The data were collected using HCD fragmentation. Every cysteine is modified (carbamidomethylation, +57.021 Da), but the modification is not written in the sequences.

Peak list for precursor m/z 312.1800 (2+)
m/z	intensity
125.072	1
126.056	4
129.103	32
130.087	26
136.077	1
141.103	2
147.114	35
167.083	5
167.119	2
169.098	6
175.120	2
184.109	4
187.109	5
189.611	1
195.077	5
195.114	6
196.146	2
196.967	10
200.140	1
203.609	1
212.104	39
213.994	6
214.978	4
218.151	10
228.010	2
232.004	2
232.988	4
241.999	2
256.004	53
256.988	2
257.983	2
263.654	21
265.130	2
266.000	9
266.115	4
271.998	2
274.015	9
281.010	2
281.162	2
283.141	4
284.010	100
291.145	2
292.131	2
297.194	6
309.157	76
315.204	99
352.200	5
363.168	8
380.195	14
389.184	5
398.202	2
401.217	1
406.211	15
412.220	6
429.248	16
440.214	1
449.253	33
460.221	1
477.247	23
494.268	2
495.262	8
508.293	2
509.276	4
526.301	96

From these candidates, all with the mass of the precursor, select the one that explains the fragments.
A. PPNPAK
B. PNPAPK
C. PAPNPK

A, sequence PPNPAK.

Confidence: confident, 99%
Annotation:
y1-H2O: 129.103
y1-NH3: 130.087
internal-PA-CO: 141.103
y1: 147.114
a2: 167.119
internal-PA: 169.098
internal-PN-CO: 184.109
b2: 195.114
y2-H2O: 200.140
internal-PN: 212.104
y2: 218.151
y5 2+: 263.654
a3: 281.162
internal-NPA: 283.141
b3-H2O: 291.145
b3-NH3: 292.131
y3-H2O: 297.194
b3: 309.157
y3: 315.204
internal-PNPA: 380.195
b4-NH3: 389.184
b4: 406.211
y4-NH3: 412.220
y4: 429.248
a5: 449.253
b5-NH3: 460.221
b5: 477.247
y5-NH3: 509.276
y5: 526.301